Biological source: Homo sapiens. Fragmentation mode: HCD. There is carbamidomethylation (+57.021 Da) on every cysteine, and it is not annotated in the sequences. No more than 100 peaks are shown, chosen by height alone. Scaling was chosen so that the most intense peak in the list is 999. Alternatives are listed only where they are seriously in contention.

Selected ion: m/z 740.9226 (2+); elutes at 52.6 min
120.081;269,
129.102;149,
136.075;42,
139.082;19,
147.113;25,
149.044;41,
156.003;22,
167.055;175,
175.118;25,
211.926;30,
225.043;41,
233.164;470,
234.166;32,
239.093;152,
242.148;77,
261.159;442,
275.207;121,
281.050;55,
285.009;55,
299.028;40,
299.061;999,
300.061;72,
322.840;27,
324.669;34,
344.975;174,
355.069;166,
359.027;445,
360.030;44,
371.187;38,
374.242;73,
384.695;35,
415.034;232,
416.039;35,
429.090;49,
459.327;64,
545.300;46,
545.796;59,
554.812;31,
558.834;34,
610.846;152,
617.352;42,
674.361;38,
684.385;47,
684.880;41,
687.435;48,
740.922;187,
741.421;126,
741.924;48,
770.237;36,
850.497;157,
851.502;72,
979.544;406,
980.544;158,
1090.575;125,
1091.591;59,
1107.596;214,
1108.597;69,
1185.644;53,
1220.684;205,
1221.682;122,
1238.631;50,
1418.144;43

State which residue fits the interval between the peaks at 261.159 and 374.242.
Observed 113.083, residue mass 113.084, matched to leucine or isoleucine (L/I).

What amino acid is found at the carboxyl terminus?
Lysine, written K.

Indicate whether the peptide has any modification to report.
No.

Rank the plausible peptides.
LFLQEYLDAIKK [99%]

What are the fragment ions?
120.08 is imm F | 129.10 is y1-H2O+ | 136.08 is imm Y | 147.11 is y1+ | 233.16 is a2+ | 234.17 is a2+ M+1 | 242.15 is internal LQ | 261.16 is b2+ | 275.21 is y2+ | 374.24 is b3+ | 459.33 is y4+ | 545.30 is y9-H2O++ | 545.80 is y9-NH3++ | 610.85 is y10++ | 684.39 is y11++ | 687.44 is y6+ | 740.92 is prec++ | 741.42 is prec++ M+1 | 741.92 is prec++ M+2 | 850.50 is y7+ | 851.50 is y7+ M+1 | 979.54 is y8+ | 980.54 is y8+ M+1 | 1090.58 is y9-NH3+ | 1107.60 is y9+ | 1108.60 is y9+ M+1 | 1220.68 is y10+ | 1221.68 is y10+ M+1